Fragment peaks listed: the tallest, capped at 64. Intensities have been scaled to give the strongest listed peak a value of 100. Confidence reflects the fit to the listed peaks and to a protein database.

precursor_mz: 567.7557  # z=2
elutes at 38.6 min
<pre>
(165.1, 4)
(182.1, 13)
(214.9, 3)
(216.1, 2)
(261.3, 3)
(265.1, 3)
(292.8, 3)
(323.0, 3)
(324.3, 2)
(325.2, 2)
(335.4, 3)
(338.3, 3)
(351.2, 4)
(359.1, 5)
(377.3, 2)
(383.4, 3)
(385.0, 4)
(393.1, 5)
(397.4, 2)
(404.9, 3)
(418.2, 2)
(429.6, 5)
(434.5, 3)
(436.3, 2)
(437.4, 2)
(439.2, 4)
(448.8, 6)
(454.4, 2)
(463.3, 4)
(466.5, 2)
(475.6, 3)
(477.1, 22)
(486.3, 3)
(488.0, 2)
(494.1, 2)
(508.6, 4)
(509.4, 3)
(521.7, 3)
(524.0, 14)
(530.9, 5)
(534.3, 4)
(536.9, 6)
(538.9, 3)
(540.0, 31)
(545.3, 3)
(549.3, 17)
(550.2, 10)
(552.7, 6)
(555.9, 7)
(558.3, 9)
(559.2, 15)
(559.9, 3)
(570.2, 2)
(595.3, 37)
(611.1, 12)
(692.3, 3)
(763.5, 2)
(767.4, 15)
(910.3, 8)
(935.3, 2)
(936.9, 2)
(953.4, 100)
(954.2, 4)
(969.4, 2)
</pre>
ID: SHWLAN(deam)GWY
Assignment confidence: highly likely
Modified residues: deamidation on N6
Monoisotopic mass: 1133.4930 Da
Error: +3.3 ppm
Matched intensity: 56%
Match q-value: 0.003
Source protein: Extracellular transglycosylase (lp_0304, F9UTQ8)
Organism: Lactiplantibacillus plantarum
Fragment annotation:
<pre>
(165.1, 4) "unknown"
(182.1, 13) "y1"
(214.9, 3) "unknown"
(216.1, 2) "unknown"
(261.3, 3) "unknown"
(265.1, 3) "unknown"
(292.8, 3) "unknown"
(323.0, 3) "unknown"
(324.3, 2) "unknown"
(325.2, 2) "unknown"
(335.4, 3) "unknown"
(338.3, 3) "unknown"
(351.2, 4) "unknown"
(359.1, 5) "unknown"
(377.3, 2) "unknown"
(383.4, 3) "unknown"
(385.0, 4) "unknown"
(393.1, 5) "b3-H2O"
(397.4, 2) "unknown"
(404.9, 3) "unknown"
(418.2, 2) "unknown"
(429.6, 5) "unknown"
(434.5, 3) "unknown"
(436.3, 2) "unknown"
(437.4, 2) "unknown"
(439.2, 4) "unknown"
(448.8, 6) "unknown"
(454.4, 2) "unknown"
(463.3, 4) "unknown"
(466.5, 2) "unknown"
(475.6, 3) "unknown"
(477.1, 22) "b8²⁺"
(486.3, 3) "unknown"
(488.0, 2) "unknown"
(494.1, 2) "unknown"
(508.6, 4) "unknown"
(509.4, 3) "unknown"
(521.7, 3) "unknown"
(524.0, 14) "b4 or y8²⁺"
(530.9, 5) "unknown"
(534.3, 4) "unknown"
(536.9, 6) "unknown"
(538.9, 3) "unknown"
(540.0, 31) "y4"
(545.3, 3) "unknown"
(549.3, 17) "unknown"
(550.2, 10) "unknown"
(552.7, 6) "unknown"
(555.9, 7) "unknown"
(558.3, 9) "unknown"
(559.2, 15) "unknown"
(559.9, 3) "unknown"
(570.2, 2) "unknown"
(595.3, 37) "b5"
(611.1, 12) "y5"
(692.3, 3) "b6-H2O"
(763.5, 2) "unknown"
(767.4, 15) "b7"
(910.3, 8) "y7"
(935.3, 2) "b8-H2O"
(936.9, 2) "unknown"
(953.4, 100) "b8"
(954.2, 4) "b8 isotope"
(969.4, 2) "unknown"
</pre>

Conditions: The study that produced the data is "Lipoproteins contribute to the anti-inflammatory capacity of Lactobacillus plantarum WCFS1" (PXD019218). Organism: Lactiplantibacillus plantarum WCFS1. Lactobacillus plantarum WCFS1 wild type and its lgt (prolipoprotein diacylglyceryl transferase) deletion mutant were compared by proteomics of culture supernatant proteins. The aim was to see how loss of lipoprotein acylation changes the secreted proteins, including release of lipoproteins. Sample details: strain: WCFS1; material: culture supernatant proteins; medium: chemically defined medium; extract: TCA precipitation, SDS-PAGE gel slices; genotype: lgt deletion mutant; fraction: gel slice 2. Digested with trypsin. Which instrument and fragmentation? LTQ Orbitrap and CID. Fragment tolerance: 0.5 m/z.